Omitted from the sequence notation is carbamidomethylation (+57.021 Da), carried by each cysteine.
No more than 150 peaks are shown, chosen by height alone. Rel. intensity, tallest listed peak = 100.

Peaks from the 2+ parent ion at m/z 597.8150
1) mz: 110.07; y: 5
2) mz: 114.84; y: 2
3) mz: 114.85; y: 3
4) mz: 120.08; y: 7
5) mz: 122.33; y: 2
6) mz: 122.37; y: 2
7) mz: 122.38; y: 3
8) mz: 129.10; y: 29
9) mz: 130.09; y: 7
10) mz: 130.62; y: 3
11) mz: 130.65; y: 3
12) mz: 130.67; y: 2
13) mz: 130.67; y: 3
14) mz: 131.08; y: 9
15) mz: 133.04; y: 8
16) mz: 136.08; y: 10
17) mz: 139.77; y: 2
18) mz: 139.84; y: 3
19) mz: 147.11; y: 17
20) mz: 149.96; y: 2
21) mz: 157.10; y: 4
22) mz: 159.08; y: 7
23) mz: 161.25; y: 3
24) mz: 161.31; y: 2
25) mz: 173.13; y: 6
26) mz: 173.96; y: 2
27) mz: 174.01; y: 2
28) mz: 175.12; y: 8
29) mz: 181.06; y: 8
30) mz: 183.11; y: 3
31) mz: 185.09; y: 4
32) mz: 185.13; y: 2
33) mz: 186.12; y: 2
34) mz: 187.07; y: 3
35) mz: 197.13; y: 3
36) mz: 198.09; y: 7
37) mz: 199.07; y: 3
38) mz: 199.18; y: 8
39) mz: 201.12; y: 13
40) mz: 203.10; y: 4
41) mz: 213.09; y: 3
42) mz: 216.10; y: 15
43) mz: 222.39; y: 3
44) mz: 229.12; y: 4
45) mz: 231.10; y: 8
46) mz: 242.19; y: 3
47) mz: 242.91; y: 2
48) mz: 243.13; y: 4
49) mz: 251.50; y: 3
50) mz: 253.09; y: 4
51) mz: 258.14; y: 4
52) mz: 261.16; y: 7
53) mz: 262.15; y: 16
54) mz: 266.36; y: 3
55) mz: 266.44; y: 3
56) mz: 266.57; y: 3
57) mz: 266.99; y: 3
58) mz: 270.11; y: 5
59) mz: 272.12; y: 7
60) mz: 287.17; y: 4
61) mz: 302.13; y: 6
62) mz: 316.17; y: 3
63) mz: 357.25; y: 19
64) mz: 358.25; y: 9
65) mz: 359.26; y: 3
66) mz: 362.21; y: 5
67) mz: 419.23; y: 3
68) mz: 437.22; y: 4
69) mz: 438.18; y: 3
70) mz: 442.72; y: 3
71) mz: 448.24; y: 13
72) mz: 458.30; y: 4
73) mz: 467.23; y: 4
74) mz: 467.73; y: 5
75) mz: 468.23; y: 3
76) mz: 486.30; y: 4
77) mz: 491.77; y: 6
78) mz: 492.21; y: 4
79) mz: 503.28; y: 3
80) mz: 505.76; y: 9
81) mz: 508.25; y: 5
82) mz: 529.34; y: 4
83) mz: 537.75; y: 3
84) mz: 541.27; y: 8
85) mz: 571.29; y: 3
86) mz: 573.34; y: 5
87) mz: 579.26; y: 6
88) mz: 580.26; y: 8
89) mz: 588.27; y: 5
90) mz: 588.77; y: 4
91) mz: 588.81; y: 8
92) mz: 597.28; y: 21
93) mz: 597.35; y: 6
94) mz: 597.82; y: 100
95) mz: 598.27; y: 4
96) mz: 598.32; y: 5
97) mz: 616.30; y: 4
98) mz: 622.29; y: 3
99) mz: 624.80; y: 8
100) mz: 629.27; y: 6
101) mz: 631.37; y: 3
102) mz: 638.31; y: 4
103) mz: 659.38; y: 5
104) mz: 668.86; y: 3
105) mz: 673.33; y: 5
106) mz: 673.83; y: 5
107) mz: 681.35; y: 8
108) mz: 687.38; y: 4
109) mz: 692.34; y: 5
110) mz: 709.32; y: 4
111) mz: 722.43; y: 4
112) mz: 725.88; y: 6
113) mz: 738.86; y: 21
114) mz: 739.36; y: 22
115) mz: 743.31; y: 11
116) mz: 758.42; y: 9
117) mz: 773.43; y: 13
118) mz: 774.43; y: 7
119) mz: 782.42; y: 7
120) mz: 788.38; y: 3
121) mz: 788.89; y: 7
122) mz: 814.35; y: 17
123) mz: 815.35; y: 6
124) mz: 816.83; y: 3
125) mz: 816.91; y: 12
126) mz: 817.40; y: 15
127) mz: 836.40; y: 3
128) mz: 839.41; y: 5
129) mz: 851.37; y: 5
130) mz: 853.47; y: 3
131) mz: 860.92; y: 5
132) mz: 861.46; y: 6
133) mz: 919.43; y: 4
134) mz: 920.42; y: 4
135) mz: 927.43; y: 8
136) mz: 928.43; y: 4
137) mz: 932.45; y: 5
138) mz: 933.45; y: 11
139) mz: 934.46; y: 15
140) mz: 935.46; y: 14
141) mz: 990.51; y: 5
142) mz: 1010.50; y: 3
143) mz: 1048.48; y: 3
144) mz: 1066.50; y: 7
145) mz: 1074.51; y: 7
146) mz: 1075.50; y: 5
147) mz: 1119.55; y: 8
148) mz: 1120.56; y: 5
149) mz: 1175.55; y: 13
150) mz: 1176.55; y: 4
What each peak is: y1 at 147.11, y4 at 486.30, y5 at 573.34, y5++ at 287.17, y6 at 687.38, y7 at 758.42, y8++ at 448.24, y9 at 1010.50, y9++ at 505.76, y10++ at 541.27, b2 at 185.13, b4 at 437.22, b5 at 508.25, b6 at 622.29, b7 at 709.32, b9 at 920.42, y1-H2O at 129.10, y1-NH3 at 130.09, prec-H2O++ at 588.81, prec++ at 597.82, immonium H at 110.07, prec++ iso1 at 598.32
Sequence: LADHANSPNKK
ID confidence: near certain, 99%
Formula: C50H83N17O17
Error: +0.1 ppm
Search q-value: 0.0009
Protein match: Trifunctional enzyme subunit alpha, mitochondrial (HADHA, P40939)
Location: 750-760
Protein's organism: Homo sapiens
Observed mass: 1193.615 Da
Order taken from the database: P8-N9

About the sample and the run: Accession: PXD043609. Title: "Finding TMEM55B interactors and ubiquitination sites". The sample comes from Homo sapiens. Conditions of this sample: strain: U2OS; material: cells; genotype: overexpression of TMEM55B-GFP; extract: GFP immunoprecipitation, gel bands. The digest was prepared with trypsin. Instrument: Orbitrap Fusion Lumos; fragmentation: HCD.